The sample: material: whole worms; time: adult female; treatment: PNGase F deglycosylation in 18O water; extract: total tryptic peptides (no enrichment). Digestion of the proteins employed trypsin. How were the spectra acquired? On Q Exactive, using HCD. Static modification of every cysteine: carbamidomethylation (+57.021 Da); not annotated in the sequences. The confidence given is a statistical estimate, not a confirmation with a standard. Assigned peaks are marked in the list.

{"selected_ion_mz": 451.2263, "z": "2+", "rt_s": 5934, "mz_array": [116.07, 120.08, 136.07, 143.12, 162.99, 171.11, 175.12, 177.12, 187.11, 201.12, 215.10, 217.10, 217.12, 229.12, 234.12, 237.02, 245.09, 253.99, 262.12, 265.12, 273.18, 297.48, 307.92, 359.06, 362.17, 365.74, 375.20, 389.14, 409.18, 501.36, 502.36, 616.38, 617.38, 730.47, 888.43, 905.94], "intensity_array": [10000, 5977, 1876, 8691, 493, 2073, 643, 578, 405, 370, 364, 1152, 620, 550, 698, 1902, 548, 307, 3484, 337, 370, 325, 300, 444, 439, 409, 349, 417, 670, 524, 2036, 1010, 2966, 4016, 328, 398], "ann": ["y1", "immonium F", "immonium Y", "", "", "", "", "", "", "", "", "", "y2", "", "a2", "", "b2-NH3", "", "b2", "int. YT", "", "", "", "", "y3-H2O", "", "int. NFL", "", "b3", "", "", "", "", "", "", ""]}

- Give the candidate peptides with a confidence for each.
  FNFLYTP
ID confidence: 85%
Other contenders: none

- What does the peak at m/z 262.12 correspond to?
  The peak at m/z 262.12 is assigned to b2, which represents the first 2 residues (FN), charge 1+.